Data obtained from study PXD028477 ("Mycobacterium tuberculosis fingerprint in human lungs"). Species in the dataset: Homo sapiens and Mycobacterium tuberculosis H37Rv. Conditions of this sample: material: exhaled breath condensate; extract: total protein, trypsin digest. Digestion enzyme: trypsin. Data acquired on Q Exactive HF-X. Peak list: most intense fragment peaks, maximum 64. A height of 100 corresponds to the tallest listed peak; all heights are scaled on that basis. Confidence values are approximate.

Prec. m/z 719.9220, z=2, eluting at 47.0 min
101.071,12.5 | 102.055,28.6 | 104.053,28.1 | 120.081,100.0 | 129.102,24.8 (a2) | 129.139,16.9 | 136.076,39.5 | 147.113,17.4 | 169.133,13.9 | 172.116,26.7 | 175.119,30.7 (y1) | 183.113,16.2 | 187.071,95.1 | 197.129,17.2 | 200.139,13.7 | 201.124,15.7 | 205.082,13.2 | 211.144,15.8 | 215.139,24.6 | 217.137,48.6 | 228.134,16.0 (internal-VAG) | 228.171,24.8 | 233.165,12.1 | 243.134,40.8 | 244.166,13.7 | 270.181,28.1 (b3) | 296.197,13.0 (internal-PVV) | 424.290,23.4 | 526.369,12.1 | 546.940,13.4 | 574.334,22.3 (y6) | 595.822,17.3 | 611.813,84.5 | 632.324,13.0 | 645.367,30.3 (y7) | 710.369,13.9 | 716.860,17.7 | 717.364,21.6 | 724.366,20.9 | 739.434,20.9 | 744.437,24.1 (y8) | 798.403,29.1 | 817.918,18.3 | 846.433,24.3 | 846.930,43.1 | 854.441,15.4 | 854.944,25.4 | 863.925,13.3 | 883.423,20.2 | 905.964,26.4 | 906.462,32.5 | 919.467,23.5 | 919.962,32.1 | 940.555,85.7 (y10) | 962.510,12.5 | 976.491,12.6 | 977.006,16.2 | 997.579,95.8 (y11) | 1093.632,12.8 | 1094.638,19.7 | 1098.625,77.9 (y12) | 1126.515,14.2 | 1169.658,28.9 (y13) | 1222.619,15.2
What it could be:
#1 VGLATGPVVAGVVGSR (0.99)
Mass error: -0.6 ppm
Explained intensity: 27%
Bonds covered: 8 of 15
Source protein: Adenylate cyclase (cya, P9WQ35)
Location: 345-360
Measured neutral mass: 1437.829 Da